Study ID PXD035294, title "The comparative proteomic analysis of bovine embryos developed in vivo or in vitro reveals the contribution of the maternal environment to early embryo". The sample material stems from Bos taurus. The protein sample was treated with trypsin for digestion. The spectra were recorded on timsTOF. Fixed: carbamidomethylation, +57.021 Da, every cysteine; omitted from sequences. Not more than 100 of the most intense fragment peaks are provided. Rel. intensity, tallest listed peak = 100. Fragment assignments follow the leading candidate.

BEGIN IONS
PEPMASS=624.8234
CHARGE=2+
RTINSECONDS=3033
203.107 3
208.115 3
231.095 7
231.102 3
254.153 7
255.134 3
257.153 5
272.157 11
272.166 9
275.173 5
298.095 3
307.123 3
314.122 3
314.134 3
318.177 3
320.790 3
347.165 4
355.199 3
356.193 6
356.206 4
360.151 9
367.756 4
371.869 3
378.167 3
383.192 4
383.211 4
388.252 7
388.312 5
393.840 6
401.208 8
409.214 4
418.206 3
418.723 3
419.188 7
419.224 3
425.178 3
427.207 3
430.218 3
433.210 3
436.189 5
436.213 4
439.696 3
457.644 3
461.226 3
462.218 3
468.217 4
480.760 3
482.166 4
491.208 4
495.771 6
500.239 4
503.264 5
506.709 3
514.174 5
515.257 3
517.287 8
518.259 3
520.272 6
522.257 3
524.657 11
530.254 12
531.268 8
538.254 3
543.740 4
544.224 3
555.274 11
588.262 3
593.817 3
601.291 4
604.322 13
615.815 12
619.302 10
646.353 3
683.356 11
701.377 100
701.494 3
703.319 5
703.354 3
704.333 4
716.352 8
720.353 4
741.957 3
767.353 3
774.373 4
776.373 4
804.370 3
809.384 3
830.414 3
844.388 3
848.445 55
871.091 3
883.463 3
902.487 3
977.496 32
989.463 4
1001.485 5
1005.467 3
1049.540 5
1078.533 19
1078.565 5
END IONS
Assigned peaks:
ion	m/z
y2+	275.173
y3+	388.252
y4+	517.287
y5+	604.322
y6+	701.377
y7+	848.445
y8+	977.496
y9+	1078.533
b3+	272.157
b4+	401.208
y6-H2O+	683.356
y9-NH3++	531.268
b3-H2O+	254.153
b4-H2O+	383.192
b5-H2O+	530.254
precursor-H2O++	615.815
internal TE	231.095
internal PSE	314.134
internal PSELQ	555.274
First choice: GLTEFPSELQK - 99%
Calculated monoisotopic mass: 1247.6398 Da | Precursor mass error: -6.0 ppm | Bonds covered: 8 of 10 | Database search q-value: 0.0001 | Residues whose order the peaks leave open: G1-L2, Q10-K11
Probable second peptide in the scan: VFDGIPPPYDK (2+, m/z 624.32): b4+ 419.188, y5+ 619.302, y6+ 716.352, y9+ 1001.485